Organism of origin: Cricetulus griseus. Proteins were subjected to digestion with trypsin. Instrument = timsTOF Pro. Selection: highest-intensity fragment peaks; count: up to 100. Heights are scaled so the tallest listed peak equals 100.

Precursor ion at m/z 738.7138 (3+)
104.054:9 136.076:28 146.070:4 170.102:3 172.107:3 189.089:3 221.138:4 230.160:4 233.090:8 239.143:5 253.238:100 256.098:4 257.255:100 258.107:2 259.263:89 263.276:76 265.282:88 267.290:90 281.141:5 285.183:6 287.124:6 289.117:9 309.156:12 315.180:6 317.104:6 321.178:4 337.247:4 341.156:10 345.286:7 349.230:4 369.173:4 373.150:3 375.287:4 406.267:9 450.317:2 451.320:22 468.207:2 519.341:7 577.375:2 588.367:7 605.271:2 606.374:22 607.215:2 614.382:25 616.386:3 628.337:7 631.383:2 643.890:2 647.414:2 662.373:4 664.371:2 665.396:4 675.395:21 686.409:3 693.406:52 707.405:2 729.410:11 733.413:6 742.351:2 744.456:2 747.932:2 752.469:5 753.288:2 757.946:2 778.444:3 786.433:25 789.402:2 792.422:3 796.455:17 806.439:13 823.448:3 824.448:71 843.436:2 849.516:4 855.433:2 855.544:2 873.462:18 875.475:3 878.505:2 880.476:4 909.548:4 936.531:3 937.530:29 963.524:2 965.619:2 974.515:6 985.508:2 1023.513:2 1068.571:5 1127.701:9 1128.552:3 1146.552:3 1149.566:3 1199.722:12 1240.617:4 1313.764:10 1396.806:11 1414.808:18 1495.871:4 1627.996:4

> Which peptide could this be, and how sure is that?
[+304.2071]-TLSSMIMGDTSGDYK[+304.2071]
Confidence in the match: 0.99

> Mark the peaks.
b5 824.448 | b4 693.406 | b6 937.530 | imm. Y 136.076 | y4 786.433 | y2 614.382 | y1 451.320 | b3 606.374 | b4-H2O 675.395 | y5 873.462 | a5 796.455 | b5-H2O 806.439 | y3 729.410 | imm. M 104.054 | b1 406.267 | b2 519.341 | b3-H2O 588.367 | y6 974.515 | b7 1068.571 | b9 1240.617 | y8 1146.552 | y8-H2O 1128.552